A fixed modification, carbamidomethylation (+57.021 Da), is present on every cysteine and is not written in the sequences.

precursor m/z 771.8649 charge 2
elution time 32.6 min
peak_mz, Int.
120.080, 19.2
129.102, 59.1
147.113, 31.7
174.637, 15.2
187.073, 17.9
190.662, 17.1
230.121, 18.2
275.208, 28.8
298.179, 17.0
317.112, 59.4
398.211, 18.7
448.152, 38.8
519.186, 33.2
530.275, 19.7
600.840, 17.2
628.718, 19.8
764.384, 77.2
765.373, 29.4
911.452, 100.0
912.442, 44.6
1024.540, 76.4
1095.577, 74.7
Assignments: y1 (147.11), y2 (275.21), y7 (764.38), y8 (911.45), y9 (1024.54), y10 (1095.58), b3 (317.11), b4 (448.15), b5 (519.19), y1-H2O (129.10), imm F (120.08)
Call: DSNMALFGSDTEKK
Estimated probability: 0.99
Close rivals: none in contention
Mods: none
Elemental formula: C64H103N17O25S
Calculated monoisotopic mass: 1541.7032 Da
Mass error: +7.8 ppm
Intensity explained: 72%
Bond coverage: 7 of 13
Order taken from the database: D1-N3, G8-E12

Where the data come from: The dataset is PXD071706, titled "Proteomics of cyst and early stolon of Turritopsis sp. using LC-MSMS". The sample: organism: Turritopsis sp; material: cyst; treatment: mechanical injury. For digestion, trypsin was used. Data were collected with HCD fragmentation on LTQ Orbitrap.